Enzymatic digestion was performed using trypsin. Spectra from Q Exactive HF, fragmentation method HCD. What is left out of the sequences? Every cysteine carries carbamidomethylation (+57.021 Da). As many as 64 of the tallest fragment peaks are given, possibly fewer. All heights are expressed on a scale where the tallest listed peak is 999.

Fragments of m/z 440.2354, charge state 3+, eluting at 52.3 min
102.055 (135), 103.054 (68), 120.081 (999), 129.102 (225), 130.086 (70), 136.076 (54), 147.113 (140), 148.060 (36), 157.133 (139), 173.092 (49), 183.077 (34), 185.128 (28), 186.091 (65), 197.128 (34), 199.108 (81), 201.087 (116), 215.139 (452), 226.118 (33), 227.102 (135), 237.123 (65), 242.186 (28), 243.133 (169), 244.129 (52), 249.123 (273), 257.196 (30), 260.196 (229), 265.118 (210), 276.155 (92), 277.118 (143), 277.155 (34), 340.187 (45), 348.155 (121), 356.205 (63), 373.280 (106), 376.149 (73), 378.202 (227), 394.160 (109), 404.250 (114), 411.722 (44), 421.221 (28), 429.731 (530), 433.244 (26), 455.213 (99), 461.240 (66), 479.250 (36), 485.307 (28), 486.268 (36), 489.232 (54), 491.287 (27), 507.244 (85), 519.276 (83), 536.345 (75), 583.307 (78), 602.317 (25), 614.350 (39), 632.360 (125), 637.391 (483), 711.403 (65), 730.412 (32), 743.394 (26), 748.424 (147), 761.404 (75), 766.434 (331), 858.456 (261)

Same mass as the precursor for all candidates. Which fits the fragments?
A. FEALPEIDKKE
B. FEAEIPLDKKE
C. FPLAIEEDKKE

Select A (FEALPEIDKKE). Number of matched b and y ions: 12 for A, 8 for B and 4 for C.

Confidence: almost certain, 99%
Interpreted peaks: 148.060 [y(1)], 276.155 [y(2)], 404.250 [y(3)], 519.276 [y(4)], 632.360 [y(5)], 761.404 [y(6)], 858.456 [y(7)], 429.731 [y(7)^2], 486.268 [y(8)^2], 277.118 [b(2)], 348.155 [b(3)], 461.240 [b(4)], 614.350 [y(5)-H2O], 743.394 [y(6)-H2O], 421.221 [y(7)-NH3^2], 249.123 [a(2)], 433.244 [a(4)], 340.187 [internal LPE], 455.213 [internal PEID], 485.307 [internal IDKK], 583.307 [internal PEIDK], 711.403 [internal PEIDKK], 102.055 [immonium E], 120.081 [immonium F]
Probable co-eluting peptide: LETYIIK/2 at m/z 440.26, with 147.113 [y(1)], 243.133 [b(2)], 260.196 [y(2)], 373.280 [y(3)], 507.244 [b(4)], 536.345 [y(4)], 637.391 [y(5)], 766.434 [y(6)]